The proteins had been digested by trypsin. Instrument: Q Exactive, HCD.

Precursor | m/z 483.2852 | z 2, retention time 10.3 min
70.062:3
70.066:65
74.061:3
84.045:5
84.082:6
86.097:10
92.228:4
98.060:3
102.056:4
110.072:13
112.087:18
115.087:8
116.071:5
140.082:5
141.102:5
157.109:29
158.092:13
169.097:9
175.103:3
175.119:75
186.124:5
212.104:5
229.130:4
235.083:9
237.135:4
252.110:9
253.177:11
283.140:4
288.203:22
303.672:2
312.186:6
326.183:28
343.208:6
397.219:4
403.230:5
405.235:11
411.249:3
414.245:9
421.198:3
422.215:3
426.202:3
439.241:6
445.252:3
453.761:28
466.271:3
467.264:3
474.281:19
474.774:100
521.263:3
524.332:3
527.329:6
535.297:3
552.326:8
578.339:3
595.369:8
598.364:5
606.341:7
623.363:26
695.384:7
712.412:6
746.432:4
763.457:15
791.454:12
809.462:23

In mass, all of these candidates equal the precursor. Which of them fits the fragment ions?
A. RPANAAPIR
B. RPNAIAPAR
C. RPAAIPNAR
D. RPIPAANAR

Answer: B
The matched b and y ions number 8 for A, 13 for B, 6 for C and 5 for D.

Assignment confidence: almost certain, 99%
Peaks accounted for:
70.07  imm. P
86.10  imm. L/I
112.09  imm. R-NH3
141.10  int AP-CO
157.11  y(1)-H2O
158.09  y(1)-NH3
169.10  int AP
175.12  y(1)
212.10  int PN
229.13  y(2)-NH3
237.14  b(2)-NH3
283.14  int PNA
303.67  b(6)-NH3(2+)
312.19  b(6)(2+)
326.18  y(3)-NH3
343.21  y(3)
397.22  y(4)-NH3
405.24  y(8)(2+)
411.25  a(4)
414.25  y(4)
422.22  b(4)-NH3
439.24  b(4)
467.26  int PNAIA
474.28  precursor-H2O(2+)
474.77  precursor-NH3(2+)
524.33  a(5)
527.33  y(5)
535.30  b(5)-NH3
552.33  b(5)
595.37  a(6)
598.36  y(6)
606.34  b(6)-NH3
623.36  b(6)
695.38  y(7)-NH3
712.41  y(7)
763.46  a(8)
791.45  b(8)
809.46  y(8)